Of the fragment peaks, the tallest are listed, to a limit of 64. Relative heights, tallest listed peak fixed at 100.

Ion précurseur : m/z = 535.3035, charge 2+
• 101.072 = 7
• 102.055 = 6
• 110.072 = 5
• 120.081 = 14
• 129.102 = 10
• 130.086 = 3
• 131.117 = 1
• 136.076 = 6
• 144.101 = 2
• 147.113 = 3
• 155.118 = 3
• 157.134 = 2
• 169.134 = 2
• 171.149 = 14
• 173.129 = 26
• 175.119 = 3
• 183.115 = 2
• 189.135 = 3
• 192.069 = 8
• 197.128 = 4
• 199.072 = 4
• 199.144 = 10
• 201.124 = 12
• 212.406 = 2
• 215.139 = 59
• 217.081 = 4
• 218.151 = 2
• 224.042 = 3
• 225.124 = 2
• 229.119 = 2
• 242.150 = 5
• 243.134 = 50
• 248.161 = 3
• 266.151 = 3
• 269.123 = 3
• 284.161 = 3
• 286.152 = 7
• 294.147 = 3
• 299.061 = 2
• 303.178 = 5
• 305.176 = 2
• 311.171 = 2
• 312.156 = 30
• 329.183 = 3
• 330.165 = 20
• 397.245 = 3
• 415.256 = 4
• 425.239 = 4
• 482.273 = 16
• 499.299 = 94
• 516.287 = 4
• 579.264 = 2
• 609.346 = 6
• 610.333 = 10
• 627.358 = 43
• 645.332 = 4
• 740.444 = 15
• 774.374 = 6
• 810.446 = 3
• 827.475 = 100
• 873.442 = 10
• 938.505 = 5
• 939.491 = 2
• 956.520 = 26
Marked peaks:
y1 189.135
y2 303.178
y4 499.299
y5 627.358
y6 740.444
y7 827.475
y8 956.520
b2 243.134
b3 330.165
y2-NH3 286.152
y4-NH3 482.273
y5-NH3 610.333
y7-NH3 810.446
y8-H2O 938.505
y8-NH3 939.491
b2-H2O 225.124
b3-H2O 312.156
b4-H2O 425.239
a2 215.139
int. PV-CO 169.134
int. SI-CO 173.129
int. SI-H2O 183.115
int. PV 197.128
int. ES-H2O 199.072
int. SI 201.124
int. ES 217.081
int. IQ 242.150
int. PVN 311.171
int. SIQ 329.183
imm Q 101.072
imm E 102.055
Match: IESIQPVNR[Methyl] [90%]
Chemical formula: C46H80N14O15
Calculated mass: 1068.5928 Da
Error: -0.3 ppm
Matched intensity: 79%
Cleavages seen: 7 of 8
From protein: tRNA hydroxylation protein P2 (trhP2, O32035)
Species: Bacillus subtilis
Precursor neutral mass: 1068.592 Da
Order not shown by the fragments: P6-V7

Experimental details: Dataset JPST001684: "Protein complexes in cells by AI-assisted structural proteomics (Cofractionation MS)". This sample is of Bacillus subtilis subsp. subtilis str. 168 origin. Sample details: strain: 168. Proteins were proteolysed with trypsin. Instrument used: Q Exactive.